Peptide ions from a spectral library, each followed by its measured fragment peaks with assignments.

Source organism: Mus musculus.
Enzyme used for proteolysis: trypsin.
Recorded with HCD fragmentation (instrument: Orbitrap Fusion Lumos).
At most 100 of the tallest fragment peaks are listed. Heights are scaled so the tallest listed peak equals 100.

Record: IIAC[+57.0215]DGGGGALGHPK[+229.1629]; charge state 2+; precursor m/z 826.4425
133.043 3 immonium C(cam)
167.093 1 int(GH-CO)
178.201 9
195.087 1 int(GH)
199.180 17 a2
204.080 1 int(AC[+57.0215]-CO)
227.175 12 b2
230.170 11 cleaved tag
232.075 2 int(AC[+57.0215])
256.093 2
276.065 2 int(C[+57.0215]D)
298.212 3 b3
300.130 2
305.697 2
308.171 1 int(LGH)
316.200 1
333.086 3 int(C[+57.0215]DG)
334.207 1
345.159 1 int(IAC[+57.0215])
347.102 2 int(AC[+57.0215]D)
376.276 10 y1
397.146 1
408.234 1
413.215 1
415.157 2
460.186 1 int(IAC[+57.0215]D)
465.258 2
472.325 2
473.328 100 y2
522.278 1
540.311 4 y10++
557.177 2
574.367 2
575.188 2
579.300 2
589.282 1
592.377 2 y3-H2O
607.295 3
610.387 7 y3
628.215 1
646.225 2
660.276 2
667.409 15 y4
677.841 1 y12++
688.271 3
694.327 2
713.359 4 y13++
722.323 2
726.395 2
741.297 2
759.308 1
769.901 2 y14++
780.493 8 y5
808.440 1
844.395 1 a10
851.350 1
851.530 2 y6
854.359 3
872.390 1 b10
882.352 3
908.551 4 y7
925.395 4
953.387 4
965.573 4 y8
1022.594 4 y9
1079.615 10 y10
1151.560 2 a13
1179.553 1 b13
1194.642 7 y11
1354.673 4 y12
1425.711 6 y13
Assignment confidence: almost certain, 99%

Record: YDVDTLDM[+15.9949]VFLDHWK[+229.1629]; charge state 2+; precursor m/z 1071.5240
120.081 4 immonium F
136.076 27 immonium Y
178.201 19
182.045 3
187.108 9 int(DV-CO)
187.144 5 int(TL-CO)
189.087 4 int(DT-CO)
199.071 5 int(DT-H2O)
207.113 3
215.103 12 int(DV)
215.139 4 int(TL)
217.082 14 int(DT)
219.116 3 int(M[+15.9949]V-CO)
225.098 3 int(DH-CO)
229.118 3 int(LD)
230.170 27 cleaved tag
233.092 9
247.110 3 int(M[+15.9949]V)
251.103 16 a2
253.093 6 int(DH)
263.070 10 int(DM[+15.9949])
270.145 3
279.098 42 b2
284.161 3
296.151 3 int(HW-CO)
298.140 13 int(VDT-H2O)
312.156 12 int(DTL-H2O)
316.151 7 int(VDT)
324.146 4 int(HW)
330.130 6 int(DVD)
330.166 12 int(DTL)
332.161 3
335.124 5
347.161 5
350.211 6
362.137 7 int(DM[+15.9949]V)
366.178 5 int(LDH)
376.154 5 int(LDM[+15.9949])
376.276 80 y1
378.166 7 b3
383.229 3
392.182 4
394.125 3
411.225 3
413.167 9
427.183 4
431.178 8 int(DVDT)
445.193 6 int(DTLD)
464.267 3
477.162 5
485.251 3
491.303 3
493.193 10 b4
495.173 6
513.246 5 int(FLDH)
526.251 6
537.801 5
541.288 3
542.287 3
544.262 4
561.256 3
562.356 91 y2
574.218 3
576.231 9 b5-H2O
594.241 8 b5
604.388 3
609.288 3
627.300 3
628.855 5
629.355 5
671.331 3
686.869 4
691.296 3
695.353 3
699.414 100 y3
717.472 3
743.414 3
770.398 3
793.936 3
810.380 3
814.442 39 y4
822.352 5 b7
868.452 3
881.431 4
917.469 3
927.525 30 y5
1056.584 3 y6-H2O
1074.594 42 y6
1173.662 12 y7
1174.665 17
1256.700 12 y8-CH4SO
1257.702 18
1354.717 4
1371.727 18 y9-CH4SO
1372.729 30
1436.727 4
1484.812 4 y10-CH4SO
1485.813 11
1586.860 6
1701.888 6
Assignment confidence: almost certain, 99%

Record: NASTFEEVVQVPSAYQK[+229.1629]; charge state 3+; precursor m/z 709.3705
120.081 8 immonium F
136.076 15 immonium Y
141.066 5
157.097 8 int(PS-CO)
158.092 16 a2
167.081 14 int(PS-H2O)
169.061 3 b2-NH3
171.076 3
171.149 2
173.092 3
178.202 35
183.113 4
185.092 10 int(PS)
186.087 15 b2
200.139 4 int(VQ-CO)
201.087 3
201.123 3 int(EV-CO)
207.113 2
211.108 3 int(EV-H2O)
221.128 5 int(TF-CO)
228.134 15 int(VQ)
229.118 3 int(EV)
230.170 24 cleaved tag
238.118 14 int(PSA-H2O)
242.113 2
244.157 2 y2-NH3++
249.123 7 int(TF)
255.109 5 b3-H2O
256.129 15 int(PSA)
259.092 6 int(EE)
277.118 7 int(FE)
292.128 2 int(YQ)
301.689 3
310.176 3
312.156 2
318.145 3
327.203 5 int(VVQ)
338.146 4
339.130 3
340.150 3 int(EEV-H2O)
356.156 7 b4-H2O
358.161 6 int(EEV)
376.276 63 y1
378.166 5 int(TFE)
388.150 2 int(FEE-H2O)
391.197 7
406.161 12 int(FEE)
410.204 2
419.192 4 int(PSAY)
439.219 2
461.764 13 y6++
465.198 4 int(STFE)
486.325 3 y2-H2O
487.219 2
487.308 12 y2-NH3
503.225 4 b5-H2O
504.334 53 y2
505.229 6 int(FEEV)
505.317 4
507.208 5 int(TFEE)
521.236 3 b5
558.219 3
594.242 3
602.371 20
606.277 3
615.240 2
632.264 2 b6-H2O
650.278 6 b6
657.290 3
667.398 45 y3
675.261 2
675.302 3
693.309 3
738.435 27 y4
743.299 4
744.287 4
761.309 8 b7-H2O
762.299 4 b7-NH3
768.405 2
779.321 13 b7
807.456 3 y5-H2O
825.467 31 y5
826.345 3
833.369 2
835.452 5
842.368 4
850.391 2 a8
860.378 5 b8-H2O
861.372 5
878.389 9 b8
904.509 7 y6-H2O
906.494 3
922.519 100 y6
977.456 3 b9
1021.590 5 y7
1022.591 5 y7 isotope
1036.435 2
1037.439 4
1133.622 2
1150.646 2
Assignment confidence: almost certain, 99%